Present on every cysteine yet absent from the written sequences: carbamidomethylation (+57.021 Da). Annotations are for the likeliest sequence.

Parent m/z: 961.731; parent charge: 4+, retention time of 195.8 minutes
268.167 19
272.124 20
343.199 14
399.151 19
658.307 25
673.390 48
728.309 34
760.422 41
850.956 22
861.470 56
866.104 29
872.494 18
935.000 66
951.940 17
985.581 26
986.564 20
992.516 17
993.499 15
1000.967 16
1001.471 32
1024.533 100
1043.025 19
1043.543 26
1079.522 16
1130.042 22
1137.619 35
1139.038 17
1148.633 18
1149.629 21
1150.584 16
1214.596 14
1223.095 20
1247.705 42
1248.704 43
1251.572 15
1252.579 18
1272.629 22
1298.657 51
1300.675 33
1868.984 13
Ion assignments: 673.39 [y7], 760.42 [y8 +S], 861.47 [y9 +T], 1024.53 [y10 +Y], 1137.62 [y11 +I], 1300.68 [y12 +Y], 272.12 [b3 +VDG], 658.31 [b7], 1139.04 [b21²⁺], 1223.10 [b23²⁺ +PA], 1272.63 [b24²⁺ +V], 1079.52 [b20-H2O²⁺], 1130.04 [b21-H2O²⁺], 268.17 [internal PAV]
Likeliest peptide: VDGVSAEPTPESWRSEVTFTTPAVYIYTSGTTGLPK [fairly high]
Formula: C173H263N41O58; Calculated monoisotopic mass: 3842.8891 Da; Intensity explained: 43%; Bond coverage: 10 of 35; Neutral mass: 3842.895 Da

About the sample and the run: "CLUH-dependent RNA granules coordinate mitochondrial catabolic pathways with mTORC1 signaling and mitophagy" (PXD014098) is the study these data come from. This one is from Mus musculus. Recorded for this sample: material: primary hepatocytes; genotype: liver-specific Cluh knockout. Digest: trypsin. The spectra come from Q Exactive, and fragmentation was by HCD.